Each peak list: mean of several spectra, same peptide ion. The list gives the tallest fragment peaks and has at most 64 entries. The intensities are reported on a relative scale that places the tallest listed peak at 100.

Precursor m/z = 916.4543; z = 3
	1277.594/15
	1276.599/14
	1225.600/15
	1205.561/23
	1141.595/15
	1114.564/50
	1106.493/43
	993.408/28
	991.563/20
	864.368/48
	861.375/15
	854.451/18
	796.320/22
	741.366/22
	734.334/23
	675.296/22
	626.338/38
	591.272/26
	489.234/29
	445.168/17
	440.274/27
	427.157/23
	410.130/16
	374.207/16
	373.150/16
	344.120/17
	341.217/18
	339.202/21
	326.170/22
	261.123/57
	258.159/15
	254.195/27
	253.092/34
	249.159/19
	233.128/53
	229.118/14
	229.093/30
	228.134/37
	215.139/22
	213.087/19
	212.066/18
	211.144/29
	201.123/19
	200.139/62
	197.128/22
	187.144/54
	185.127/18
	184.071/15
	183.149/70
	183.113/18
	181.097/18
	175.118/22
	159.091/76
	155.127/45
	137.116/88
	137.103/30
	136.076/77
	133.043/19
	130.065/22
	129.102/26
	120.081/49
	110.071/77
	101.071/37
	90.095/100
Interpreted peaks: y1 (175.118); y5 (591.272); y8 (864.368); y9 (993.408); y10 (1106.493); y11 (1205.561); y12 (1276.599); Imm-Q (101.071); Imm-H (110.071); Imm-Y (136.076); y12 13C (1277.594)
Ranking:
1) SHYQTGLKNLLDTAVLEGTDEESAR (0.90)
Molecular formula: C116H187N33O44 | Backbone bonds with an ion: 7 of 24 | From protein: Magnesium-transporting ATPase, P-type 1 (mgtA, P0ABB8) | Position in protein: 407-431 | Order taken from the database: S1-T13, G18-D20, E21-A24

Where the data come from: Biological source: Escherichia coli. Note that fragmentation was by HCD.